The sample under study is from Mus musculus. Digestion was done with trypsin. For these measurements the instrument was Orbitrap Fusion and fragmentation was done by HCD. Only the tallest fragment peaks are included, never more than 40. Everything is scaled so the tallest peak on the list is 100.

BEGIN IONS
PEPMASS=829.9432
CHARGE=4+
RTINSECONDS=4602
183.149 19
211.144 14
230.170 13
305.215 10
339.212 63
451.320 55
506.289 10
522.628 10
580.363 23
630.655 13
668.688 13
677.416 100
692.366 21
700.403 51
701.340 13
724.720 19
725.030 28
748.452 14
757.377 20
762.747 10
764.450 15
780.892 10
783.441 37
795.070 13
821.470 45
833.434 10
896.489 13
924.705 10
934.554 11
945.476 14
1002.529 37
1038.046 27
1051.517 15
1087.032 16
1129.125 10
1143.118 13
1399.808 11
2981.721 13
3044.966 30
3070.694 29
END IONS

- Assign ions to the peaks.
  451.320 [y1 +K[TMTpro]], 580.363 [y2 +E], 677.416 [y3 +P], 339.212 [y3 2+], 764.450 [y4 +S], 821.470 [y5 +G], 934.554 [y6 +L], 1399.808 [b9], 700.403 [b9 2+], 945.476 [b13 2+], 630.655 [b13 3+], 1051.517 [b15 2+ +PD], 701.340 [b15 3+], 1087.032 [b16 2+ +A], 725.030 [b16 3+], 757.377 [b17 3+ +P], 795.070 [b18 3+ +L], 783.441 [b11-H3PO4 2+], 896.489 [b13-H3PO4 2+], 1002.529 [b15-H3PO4 2+], 1038.046 [b16-H3PO4 2+], 1143.118 [b18-H3PO4 2+], 183.149 [internal PL-CO], 211.144 [internal PL], 305.215 [whole tag]

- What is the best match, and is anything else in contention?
  [TMTpro]-RLEQTPVRDPS[Phospho]PEPDAPLLGSPEK[TMTpro] 0.99

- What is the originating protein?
  Protein CASC3 (Casc3, Q8K3W3), residues 350 to 373.

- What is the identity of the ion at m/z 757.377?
  The identity of the m/z 757.377 peak is b17 3+: the first 17 residues (RLEQTPVRDPSPEPDAP), charge 3+.

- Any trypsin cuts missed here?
  Missed cleavages: 2; C-terminal to R1 and R8.

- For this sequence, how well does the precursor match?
  The deviation from the calculated m/z of 829.9413 is +2.3 ppm.